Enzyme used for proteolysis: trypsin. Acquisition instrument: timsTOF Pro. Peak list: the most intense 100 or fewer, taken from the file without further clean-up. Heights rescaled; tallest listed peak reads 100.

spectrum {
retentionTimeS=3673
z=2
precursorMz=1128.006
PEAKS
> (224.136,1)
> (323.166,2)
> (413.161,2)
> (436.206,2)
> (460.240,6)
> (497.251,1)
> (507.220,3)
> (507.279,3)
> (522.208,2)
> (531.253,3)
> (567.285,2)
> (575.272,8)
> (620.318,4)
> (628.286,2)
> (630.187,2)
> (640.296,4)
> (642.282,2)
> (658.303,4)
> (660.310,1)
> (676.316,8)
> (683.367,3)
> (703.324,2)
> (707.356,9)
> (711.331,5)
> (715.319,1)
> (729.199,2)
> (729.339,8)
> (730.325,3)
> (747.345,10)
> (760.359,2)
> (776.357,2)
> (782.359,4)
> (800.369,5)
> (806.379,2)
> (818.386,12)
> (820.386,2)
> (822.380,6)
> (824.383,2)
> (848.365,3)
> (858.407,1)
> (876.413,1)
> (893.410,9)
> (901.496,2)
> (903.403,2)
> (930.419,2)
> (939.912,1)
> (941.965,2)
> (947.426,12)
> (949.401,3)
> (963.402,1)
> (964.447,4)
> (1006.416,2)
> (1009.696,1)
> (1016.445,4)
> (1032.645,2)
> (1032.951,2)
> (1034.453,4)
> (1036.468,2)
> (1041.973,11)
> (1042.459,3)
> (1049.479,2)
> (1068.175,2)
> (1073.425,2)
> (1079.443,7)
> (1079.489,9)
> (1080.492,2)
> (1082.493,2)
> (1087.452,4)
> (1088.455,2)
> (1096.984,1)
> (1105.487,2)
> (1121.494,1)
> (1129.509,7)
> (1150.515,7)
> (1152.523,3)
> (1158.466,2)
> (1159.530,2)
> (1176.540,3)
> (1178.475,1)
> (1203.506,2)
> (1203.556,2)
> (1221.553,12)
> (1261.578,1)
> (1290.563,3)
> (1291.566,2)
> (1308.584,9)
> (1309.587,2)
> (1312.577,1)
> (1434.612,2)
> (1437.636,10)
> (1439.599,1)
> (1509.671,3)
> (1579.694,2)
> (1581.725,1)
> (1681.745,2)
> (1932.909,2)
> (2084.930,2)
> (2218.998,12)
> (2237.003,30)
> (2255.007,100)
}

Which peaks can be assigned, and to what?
{"460.240": "b5", "575.272": "b6", "620.318": "y6", "658.303": "b7-H2O", "676.316": "b7", "707.356": "y7", "729.339": "b8-H2O", "747.345": "b8", "800.369": "b9-H2O", "818.386": "b9", "822.380": "y8", "893.410": "y9", "939.912": "y20-H2O^2", "947.426": "b10", "964.447": "y10", "1016.445": "b11-H2O", "1032.951": "y22-H2O^2", "1034.453": "b11", "1041.973": "y22^2", "1079.489": "y11", "1080.492": "y11+i", "1105.487": "b12", "1150.515": "y12", "1176.540": "b13", "1203.556": "y13-H2O", "1221.553": "y13", "1290.563": "y14-H2O", "1291.566": "y14-H2O+i", "1308.584": "y14", "1309.587": "y14+i", "1437.636": "y15", "1579.694": "y17", "2255.007": "prec"}

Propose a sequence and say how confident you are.
TASVTDTAAESAADAADSLSDSAK (secure, 99%)

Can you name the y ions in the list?
y6, y7, y8, y9, y10, y11, y12, y13, y14, y15, y17 and y22.